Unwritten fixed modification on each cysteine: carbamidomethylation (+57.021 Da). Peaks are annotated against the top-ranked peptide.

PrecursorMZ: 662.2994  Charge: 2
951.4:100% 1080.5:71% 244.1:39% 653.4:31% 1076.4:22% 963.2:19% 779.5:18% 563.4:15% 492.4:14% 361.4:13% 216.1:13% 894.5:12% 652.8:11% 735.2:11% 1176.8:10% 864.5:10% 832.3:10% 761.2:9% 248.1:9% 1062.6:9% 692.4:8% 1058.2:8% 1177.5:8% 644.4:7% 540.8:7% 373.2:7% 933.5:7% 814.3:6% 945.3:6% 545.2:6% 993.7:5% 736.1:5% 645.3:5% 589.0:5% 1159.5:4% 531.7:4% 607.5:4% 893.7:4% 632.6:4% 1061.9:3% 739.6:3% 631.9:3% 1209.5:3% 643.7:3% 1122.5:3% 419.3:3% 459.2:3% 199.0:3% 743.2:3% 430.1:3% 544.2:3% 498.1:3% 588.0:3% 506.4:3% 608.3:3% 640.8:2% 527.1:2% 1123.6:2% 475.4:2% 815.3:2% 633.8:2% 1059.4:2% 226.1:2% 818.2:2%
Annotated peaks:
* 248.1 = y2+
* 361.4 = y3+
* 492.4 = y4+
* 563.4 = y5+
* 692.4 = y6+
* 779.5 = y7+
* 894.5 = y8+
* 951.4 = y9+
* 1080.5 = y10+
* 540.8 = y10++
* 244.1 = b2+
* 373.2 = b3+
* 430.1 = b4+
* 545.2 = b5+
* 761.2 = b7+
* 832.3 = b8+
* 1076.4 = b10+
* 1177.5 = b11+
* 475.4 = y4-NH3+
* 933.5 = y9-H2O+
* 1062.6 = y10-H2O+
* 226.1 = b2-H2O+
* 743.2 = b7-H2O+
* 814.3 = b8-H2O+
* 1159.5 = b11-H2O+
* 216.1 = a2+
* 653.4 = parent-H2O++
* 815.3 = b8-H2O+ iso1
Potential peptides:
* GWEGDSEAMLTK (99%)
Modified residues: none
Intensity explained: 72%
Bond coverage: 10 of 11
Observed mass: 1322.584 Da

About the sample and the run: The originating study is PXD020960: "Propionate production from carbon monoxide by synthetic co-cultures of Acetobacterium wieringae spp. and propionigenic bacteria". The study's record names Acetobacterium wieringae and Anaerotignum neopropionicum DSM 3847. Sample details: strain: Acetobacterium wieringae strain JM + Anaerotignum neopropionicum DSM 3847; material: cell pellet; treatment: carbon monoxide with 20 mM acetate; medium: basal medium with 1 mM formate, 0.1 g/L yeast extract, 20 mM acetate, CO/N2/CO2 (50:30:20) headspace; time: day 15; extract: SDS lysate, in-gel trypsin digest; fraction: gel slice 2. Proteins were cut into peptides with trypsin. The instrument was LTQ Orbitrap, and the fragmentation method was CID. Fragment m/z values are accurate only to about 0.5.